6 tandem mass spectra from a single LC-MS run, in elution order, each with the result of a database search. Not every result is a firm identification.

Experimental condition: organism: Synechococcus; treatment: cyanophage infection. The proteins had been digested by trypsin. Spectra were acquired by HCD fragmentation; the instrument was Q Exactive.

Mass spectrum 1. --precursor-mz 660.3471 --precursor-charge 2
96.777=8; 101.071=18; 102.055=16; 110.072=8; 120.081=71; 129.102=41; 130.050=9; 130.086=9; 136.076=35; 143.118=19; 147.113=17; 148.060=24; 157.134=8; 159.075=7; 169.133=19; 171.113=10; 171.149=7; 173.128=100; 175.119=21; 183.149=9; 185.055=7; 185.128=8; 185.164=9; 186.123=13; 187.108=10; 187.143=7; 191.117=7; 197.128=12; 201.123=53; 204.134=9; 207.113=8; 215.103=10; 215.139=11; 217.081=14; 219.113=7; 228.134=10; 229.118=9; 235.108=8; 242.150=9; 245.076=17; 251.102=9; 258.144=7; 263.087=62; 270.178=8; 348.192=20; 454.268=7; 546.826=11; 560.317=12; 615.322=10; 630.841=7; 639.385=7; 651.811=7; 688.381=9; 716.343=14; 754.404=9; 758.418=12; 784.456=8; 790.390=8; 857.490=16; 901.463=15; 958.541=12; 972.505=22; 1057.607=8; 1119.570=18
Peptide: SIFAGKPVSAVDE
P(correct): 0.99
Fragment annotation: [(102.055, "immonium E"), (120.081, "immonium F"), (130.050, "y(1)-H2O"), (143.118, "internal AV-CO"), (148.060, "y(1)"), (159.075, "internal SA"), (169.133, "internal PV-CO"), (171.113, "internal AV"), (173.128, "a(2)"), (186.123, "internal GK"), (187.108, "internal VS"), (191.117, "internal FA-CO"), (197.128, "internal PV"), (201.123, "b(2)"), (215.103, "internal VD"), (219.113, "internal FA"), (245.076, "y(2)-H2O"), (258.144, "internal VSA"), (263.087, "y(2)"), (348.192, "b(3)"), (454.268, "internal PVSAV"), (716.343, "y(7)"), (901.463, "y(9)"), (958.541, "b(10)"), (972.505, "y(10)"), (1057.607, "b(11)"), (1119.570, "y(11)")]

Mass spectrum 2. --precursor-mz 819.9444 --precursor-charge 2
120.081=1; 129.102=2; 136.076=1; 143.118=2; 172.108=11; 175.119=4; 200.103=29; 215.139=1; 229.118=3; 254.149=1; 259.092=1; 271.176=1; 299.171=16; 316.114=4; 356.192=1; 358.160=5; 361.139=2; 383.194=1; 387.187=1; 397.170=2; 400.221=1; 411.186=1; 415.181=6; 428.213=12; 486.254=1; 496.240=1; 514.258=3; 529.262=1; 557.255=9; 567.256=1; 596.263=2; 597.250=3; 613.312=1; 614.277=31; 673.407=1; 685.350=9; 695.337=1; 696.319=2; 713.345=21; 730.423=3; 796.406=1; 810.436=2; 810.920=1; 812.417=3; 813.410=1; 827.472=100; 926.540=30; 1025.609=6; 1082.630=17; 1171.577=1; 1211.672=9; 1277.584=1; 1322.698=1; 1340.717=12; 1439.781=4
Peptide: (cam)-AAVEEGVVPGGGTALVR
P(correct): 0.70
Fragment annotation: [(172.108, "a(2)"), (175.119, "y(1)"), (200.103, "b(2)"), (229.118, "internal VE"), (254.149, "internal VPG"), (259.092, "internal EE"), (271.176, "a(3)"), (299.171, "b(3)"), (316.114, "internal EEG"), (358.160, "internal VEE"), (400.221, "a(4)"), (415.181, "internal VEEG"), (428.213, "b(4)"), (529.262, "a(5)"), (557.255, "b(5)"), (596.263, "b(6)-H2O"), (614.277, "b(6)"), (685.350, "a(7)"), (695.337, "b(7)-H2O"), (713.345, "b(7)"), (730.423, "y(8)"), (812.417, "b(8)"), (827.472, "y(9)"), (926.540, "y(10)"), (1025.609, "y(11)"), (1082.630, "y(12)"), (1211.672, "y(13)"), (1322.698, "y(14)-H2O"), (1340.717, "y(14)"), (1439.781, "y(15)")]

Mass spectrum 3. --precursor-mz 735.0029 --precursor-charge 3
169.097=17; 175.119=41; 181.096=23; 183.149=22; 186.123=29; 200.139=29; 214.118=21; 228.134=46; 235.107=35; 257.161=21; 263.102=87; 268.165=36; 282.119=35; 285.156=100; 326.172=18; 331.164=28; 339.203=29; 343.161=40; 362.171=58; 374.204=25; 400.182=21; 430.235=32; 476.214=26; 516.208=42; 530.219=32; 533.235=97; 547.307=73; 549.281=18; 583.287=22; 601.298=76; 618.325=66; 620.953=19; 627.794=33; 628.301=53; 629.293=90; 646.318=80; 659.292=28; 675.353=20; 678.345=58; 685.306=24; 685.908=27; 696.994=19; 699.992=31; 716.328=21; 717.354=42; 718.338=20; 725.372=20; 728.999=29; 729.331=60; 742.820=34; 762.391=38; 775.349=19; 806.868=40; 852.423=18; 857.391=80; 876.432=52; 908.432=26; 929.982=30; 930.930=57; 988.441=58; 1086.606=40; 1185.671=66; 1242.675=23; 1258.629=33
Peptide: GGLDFTKDDENINSQPFQR with a sodium ion in place of a proton (+21.982 Da); the site is not settled
P(correct): 0.90
Fragment annotation: [(175.119, "y(1)"), (200.139, "a(3)"), (228.134, "b(3)"), (343.161, "b(4)"), (627.794, "y(10)^2"), (659.292, "y(16)^3"), (675.353, "y(5)"), (685.306, "y(11)^2"), (696.994, "y(17)^3"), (728.999, "precursor-H2O^3"), (729.331, "precursor-NH3^3"), (742.820, "y(12)^2"), (762.391, "y(6)"), (806.868, "y(13)^2"), (857.391, "y(14)^2"), (876.432, "y(7)"), (930.930, "y(15)^2"), (988.441, "y(16)^2")]

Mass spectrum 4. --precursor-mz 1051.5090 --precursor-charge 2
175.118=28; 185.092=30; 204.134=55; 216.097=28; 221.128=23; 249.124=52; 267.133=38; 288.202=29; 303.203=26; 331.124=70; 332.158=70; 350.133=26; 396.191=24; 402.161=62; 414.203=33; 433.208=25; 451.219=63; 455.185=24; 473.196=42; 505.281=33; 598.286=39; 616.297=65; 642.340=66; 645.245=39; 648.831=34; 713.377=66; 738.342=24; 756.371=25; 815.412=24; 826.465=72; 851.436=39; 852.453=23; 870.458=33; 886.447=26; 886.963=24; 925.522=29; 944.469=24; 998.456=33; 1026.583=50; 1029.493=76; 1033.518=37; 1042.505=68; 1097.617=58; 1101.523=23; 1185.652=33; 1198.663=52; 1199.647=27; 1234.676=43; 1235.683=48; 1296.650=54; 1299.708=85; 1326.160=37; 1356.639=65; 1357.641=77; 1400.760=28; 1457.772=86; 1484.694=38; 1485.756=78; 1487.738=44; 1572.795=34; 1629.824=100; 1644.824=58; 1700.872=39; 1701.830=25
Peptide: not identified

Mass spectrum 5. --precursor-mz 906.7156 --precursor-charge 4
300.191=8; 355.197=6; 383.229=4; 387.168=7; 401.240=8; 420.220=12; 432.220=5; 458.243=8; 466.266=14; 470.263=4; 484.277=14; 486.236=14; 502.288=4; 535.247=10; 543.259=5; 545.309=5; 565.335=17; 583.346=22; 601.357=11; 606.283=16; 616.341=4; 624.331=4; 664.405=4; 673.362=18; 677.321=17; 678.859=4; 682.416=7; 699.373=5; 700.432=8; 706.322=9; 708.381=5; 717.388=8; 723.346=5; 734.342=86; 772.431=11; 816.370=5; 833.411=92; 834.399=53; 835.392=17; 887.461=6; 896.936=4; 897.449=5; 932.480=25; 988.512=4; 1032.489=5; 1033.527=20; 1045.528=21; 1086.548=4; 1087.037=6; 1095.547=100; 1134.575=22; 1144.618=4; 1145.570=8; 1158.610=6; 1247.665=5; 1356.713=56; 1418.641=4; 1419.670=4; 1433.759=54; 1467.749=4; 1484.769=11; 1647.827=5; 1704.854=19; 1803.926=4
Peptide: FVQAGSEVSALLGRM(ox)PSAVGYQPTLGTDVGALQER picked at isotope +3
P(correct): 0.80
Other contenders: FVQAGSEVSALLGRMP(ox)SAVGYQPTLGTDVGALQER picked at isotope +3 (0.05)
Localization is not certain.
Fragment annotation (first sequence): [(355.197, "internal PSAV"), (432.220, "y(3)"), (470.263, "internal PTLGT"), (486.236, "b(5)-NH3"), (545.309, "y(4)"), (616.341, "y(5)"), (673.362, "y(6)"), (678.859, "y(13)^2"), (699.373, "b(14)-H2O^2"), (708.381, "b(14)^2"), (772.431, "y(7)"), (887.461, "y(8)"), (988.512, "y(9)"), (1045.528, "y(10)"), (1158.610, "y(11)"), (1356.713, "y(13)"), (1467.749, "y(14)-NH3"), (1484.769, "y(14)"), (1647.827, "y(15)"), (1704.854, "y(16)"), (1803.926, "y(17)")]

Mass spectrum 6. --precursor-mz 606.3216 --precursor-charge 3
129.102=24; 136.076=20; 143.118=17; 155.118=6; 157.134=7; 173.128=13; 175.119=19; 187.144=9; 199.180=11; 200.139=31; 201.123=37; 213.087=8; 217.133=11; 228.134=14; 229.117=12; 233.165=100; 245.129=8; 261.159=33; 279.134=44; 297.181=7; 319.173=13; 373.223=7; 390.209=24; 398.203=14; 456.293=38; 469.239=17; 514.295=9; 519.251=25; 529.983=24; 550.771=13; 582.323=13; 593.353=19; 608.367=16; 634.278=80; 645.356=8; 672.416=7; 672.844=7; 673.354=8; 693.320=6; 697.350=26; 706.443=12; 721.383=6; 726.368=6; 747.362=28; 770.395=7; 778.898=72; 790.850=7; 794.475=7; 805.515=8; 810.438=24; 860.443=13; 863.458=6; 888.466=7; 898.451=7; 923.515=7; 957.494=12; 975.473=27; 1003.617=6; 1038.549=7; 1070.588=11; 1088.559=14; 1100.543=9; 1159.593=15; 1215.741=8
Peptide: FLPDK(cam)AIDLIDEAGSR
P(correct): 0.55
Other contenders: FLPD(cam)KAIDLIDEAGSR (0.20)
Localization is not certain.
Fragment annotation (first sequence): [(175.119, "y(1)"), (201.123, "internal ID-CO"), (213.087, "internal PD"), (229.117, "internal ID"), (233.165, "a(2)"), (261.159, "b(2)"), (319.173, "y(3)"), (390.209, "y(4)"), (398.203, "internal PDK(cam)"), (469.239, "internal PDK(cam)A"), (519.251, "y(5)"), (582.323, "internal PDK(cam)AI"), (634.278, "y(6)"), (697.350, "internal PDK(cam)AID"), (747.362, "y(7)"), (778.898, "y(14)^2"), (860.443, "y(8)"), (957.494, "b(8)"), (975.473, "y(9)"), (1070.588, "b(9)"), (1088.559, "y(10)"), (1159.593, "y(11)")]